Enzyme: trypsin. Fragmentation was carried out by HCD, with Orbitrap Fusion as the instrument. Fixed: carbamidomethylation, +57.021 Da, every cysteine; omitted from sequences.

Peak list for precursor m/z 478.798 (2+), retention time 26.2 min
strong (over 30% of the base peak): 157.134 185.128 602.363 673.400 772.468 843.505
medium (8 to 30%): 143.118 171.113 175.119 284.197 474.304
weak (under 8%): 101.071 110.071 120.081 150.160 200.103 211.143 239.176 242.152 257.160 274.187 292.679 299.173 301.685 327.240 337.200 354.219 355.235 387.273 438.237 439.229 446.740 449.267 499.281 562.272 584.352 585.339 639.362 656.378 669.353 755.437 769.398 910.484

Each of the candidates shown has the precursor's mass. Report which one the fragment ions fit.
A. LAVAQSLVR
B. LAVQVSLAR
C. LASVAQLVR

Answer: A, LAVAQSLVR.

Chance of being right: 0.99
Assigned peaks:
175.119 → y1
274.187 → y2
387.273 → y3
474.304 → y4
602.363 → y5
301.685 → y5 2+
673.400 → y6
337.200 → y6 2+
772.468 → y7
843.505 → y8
185.128 → b2
284.197 → b3
355.235 → b4
257.160 → y2-NH3
584.352 → y5-H2O
585.339 → y5-NH3
292.679 → y5-H2O 2+
656.378 → y6-NH3
755.437 → y7-NH3
157.134 → a2
327.240 → a4
143.118 → int AV-CO
171.113 → int AV
200.103 → int AQ
242.152 → int AVA
299.173 → int VAQ
101.071 → imm. Q